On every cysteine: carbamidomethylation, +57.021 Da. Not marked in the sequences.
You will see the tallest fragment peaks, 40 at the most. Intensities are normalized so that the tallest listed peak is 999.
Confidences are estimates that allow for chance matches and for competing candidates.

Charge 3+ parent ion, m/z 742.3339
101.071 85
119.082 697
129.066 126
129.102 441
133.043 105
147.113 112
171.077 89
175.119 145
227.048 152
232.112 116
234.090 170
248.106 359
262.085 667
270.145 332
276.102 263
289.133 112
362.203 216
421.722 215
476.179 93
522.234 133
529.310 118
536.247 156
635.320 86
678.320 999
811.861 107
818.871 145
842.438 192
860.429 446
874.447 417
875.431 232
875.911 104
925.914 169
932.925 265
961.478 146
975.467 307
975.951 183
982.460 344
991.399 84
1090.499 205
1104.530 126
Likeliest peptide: no reliable match

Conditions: Sample: Mus musculus. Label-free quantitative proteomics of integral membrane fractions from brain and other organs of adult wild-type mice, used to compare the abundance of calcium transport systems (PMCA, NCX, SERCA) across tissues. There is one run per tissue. Peptides were generated by digestion with trypsin.